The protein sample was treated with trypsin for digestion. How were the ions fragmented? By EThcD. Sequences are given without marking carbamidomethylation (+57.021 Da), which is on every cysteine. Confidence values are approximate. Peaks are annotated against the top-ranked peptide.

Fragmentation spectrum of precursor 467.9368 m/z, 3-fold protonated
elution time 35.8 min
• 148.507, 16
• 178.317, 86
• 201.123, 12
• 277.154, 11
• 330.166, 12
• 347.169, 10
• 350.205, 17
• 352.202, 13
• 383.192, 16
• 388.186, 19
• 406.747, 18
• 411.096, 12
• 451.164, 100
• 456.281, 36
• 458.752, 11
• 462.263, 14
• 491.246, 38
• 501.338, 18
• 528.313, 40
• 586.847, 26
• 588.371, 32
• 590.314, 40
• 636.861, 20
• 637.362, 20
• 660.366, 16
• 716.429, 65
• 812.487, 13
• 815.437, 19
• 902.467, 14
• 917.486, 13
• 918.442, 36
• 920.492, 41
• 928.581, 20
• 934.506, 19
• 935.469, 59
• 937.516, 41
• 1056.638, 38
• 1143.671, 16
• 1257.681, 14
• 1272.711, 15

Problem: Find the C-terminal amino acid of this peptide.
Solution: K, lysine.

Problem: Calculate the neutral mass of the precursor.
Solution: Subtract 1.00728 from the m/z and multiply the result by 3: 1400.789 Da.

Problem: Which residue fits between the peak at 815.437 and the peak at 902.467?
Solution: The gap equals 87.030 and corresponds to serine (S), which has a residue mass of 87.032.

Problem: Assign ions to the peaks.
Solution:
330.166 → internal-LES
347.169 → z3
350.205 → b6 2+
352.202 → y6 2+
406.747 → b7 2+
456.281 → b8 2+
462.263 → prec-NH3 3+
491.246 → y4
501.338 → c4
588.371 → c5
590.314 → y5
636.861 → c11 2+
637.362 → c11 2+ M+1
716.429 → c6
812.487 → b7
815.437 → z7
902.467 → z8
928.581 → c8
1056.638 → c9
1143.671 → c10
1257.681 → z11
1272.711 → c11

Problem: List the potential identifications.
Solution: KLLESQLVQSEK
Reliability: 99%
Competing matches: nothing close

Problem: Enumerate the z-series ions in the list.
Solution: z3, z7, z8 and z11.

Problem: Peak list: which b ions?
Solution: b6, b7 and b8.